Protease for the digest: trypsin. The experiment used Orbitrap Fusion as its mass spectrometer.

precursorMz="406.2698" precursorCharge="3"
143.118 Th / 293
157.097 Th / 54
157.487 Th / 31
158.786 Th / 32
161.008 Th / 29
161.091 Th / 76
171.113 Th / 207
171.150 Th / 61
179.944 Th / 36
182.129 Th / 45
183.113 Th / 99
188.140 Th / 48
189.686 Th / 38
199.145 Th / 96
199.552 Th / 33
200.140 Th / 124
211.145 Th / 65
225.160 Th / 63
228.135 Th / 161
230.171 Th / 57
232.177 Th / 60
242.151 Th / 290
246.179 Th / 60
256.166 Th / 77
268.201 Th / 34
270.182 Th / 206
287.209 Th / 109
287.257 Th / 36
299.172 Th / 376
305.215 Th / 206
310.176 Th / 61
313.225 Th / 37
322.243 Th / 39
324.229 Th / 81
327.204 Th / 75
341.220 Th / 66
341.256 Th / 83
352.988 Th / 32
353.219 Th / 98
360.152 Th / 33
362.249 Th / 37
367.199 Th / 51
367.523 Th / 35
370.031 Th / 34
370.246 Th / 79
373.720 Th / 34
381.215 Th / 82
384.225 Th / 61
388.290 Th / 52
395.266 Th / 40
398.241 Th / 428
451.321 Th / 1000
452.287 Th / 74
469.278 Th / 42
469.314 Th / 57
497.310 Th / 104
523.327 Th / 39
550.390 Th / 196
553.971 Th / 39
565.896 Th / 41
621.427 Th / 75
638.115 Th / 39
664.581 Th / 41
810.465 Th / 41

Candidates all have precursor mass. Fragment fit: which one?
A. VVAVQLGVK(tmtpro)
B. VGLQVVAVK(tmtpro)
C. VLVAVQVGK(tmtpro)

B. Compare the matched b and y ions: 5 for A, 7 for B and 1 for C.

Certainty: 99%
Peak labels:
157.097  b2
270.182  b3
299.172  internal-GLQ
305.215  cleaved tag
327.204  internal-QVV
341.220  internal-LQV
370.246  a4
381.215  b4-NH3
398.241  b4
451.321  y1
469.314  a5
497.310  b5
550.390  y2
621.427  y3